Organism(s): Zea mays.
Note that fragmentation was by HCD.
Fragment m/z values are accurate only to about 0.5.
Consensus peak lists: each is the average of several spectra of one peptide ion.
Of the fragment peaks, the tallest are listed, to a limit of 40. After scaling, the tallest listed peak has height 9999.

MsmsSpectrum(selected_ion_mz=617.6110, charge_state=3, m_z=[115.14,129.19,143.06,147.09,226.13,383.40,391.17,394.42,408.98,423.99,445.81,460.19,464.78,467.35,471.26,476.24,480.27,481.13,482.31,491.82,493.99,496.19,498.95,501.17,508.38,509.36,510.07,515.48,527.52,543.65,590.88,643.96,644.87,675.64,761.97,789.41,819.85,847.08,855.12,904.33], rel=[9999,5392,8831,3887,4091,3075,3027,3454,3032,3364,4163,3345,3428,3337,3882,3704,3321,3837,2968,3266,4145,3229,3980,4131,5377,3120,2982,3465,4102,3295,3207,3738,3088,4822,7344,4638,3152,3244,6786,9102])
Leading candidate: AAADGDGM(+15.99)EIDGQQSNKK
Probability: 0.99
Mods: oxidation on M8
Theoretical neutral mass: 1849.8112 Da
Cleavages seen: 8 of 17
Order taken from the database: G5-D6, G7-I10, G12-Q14, S15-K17
Matched peaks: 115.14 -> a2, 904.33 -> y8, 143.06 -> b2, 761.97 -> y14++, 855.12 -> y16++, 789.41 -> y7, 501.17 -> b6, 147.09 -> y1, 476.24 -> y4, 819.85 -> y15++